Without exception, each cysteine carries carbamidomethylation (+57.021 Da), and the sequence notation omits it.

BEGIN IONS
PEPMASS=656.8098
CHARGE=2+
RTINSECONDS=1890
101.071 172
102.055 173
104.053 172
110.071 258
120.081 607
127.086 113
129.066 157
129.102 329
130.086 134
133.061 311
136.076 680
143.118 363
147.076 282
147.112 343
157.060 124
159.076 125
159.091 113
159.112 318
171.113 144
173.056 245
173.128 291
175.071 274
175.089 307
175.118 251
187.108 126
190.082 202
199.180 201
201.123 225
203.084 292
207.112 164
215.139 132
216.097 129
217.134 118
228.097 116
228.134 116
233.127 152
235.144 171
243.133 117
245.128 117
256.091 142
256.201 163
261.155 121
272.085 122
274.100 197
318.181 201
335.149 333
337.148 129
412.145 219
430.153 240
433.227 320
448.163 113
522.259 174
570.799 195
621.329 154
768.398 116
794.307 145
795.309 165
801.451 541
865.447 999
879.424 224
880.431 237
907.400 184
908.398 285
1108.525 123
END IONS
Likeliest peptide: SSDGTPFVDM[+15.9949]LK 0.99
Molecular formula: C56H89N13O21S
Bond coverage: 6 of 11
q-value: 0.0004
Source protein: Fructose-bisphosphate aldolase 6, cytosolic (FBA6, Q9SJQ9)
Organism: Arabidopsis thaliana
Measured neutral mass: 1311.605 Da
Annotated peaks:
* 147.11 = y1
* 522.26 = y4
* 621.33 = y5
* 768.40 = y6
* 865.45 = y7
* 433.23 = y7^2
* 175.07 = b2
* 448.16 = b5
* 129.10 = y1-H2O
* 130.09 = y1-NH3
* 801.45 = y7-CH4SO
* 157.06 = b2-H2O
* 272.09 = b3-H2O
* 430.15 = b5-H2O
* 147.08 = a2
* 256.09 = internal-DGT-H2O
* 274.10 = internal-DGT
* 104.05 = imm M
* 120.08 = imm F

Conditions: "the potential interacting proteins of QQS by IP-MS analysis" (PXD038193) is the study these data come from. Taxonomy: Arabidopsis thaliana. Anthers at flower stages 12-15 were collected; proteins were immunoprecipitated via the FLAG or GFP tag and analysed by LC-MS/MS on an LTQ instrument. Sample conditions: material: anthers; time: flower stage 12-15; genotype: wild type; extract: anti-FLAG immunoprecipitation. Enzyme: trypsin. MS/MS on LTQ, fragmentation by HCD.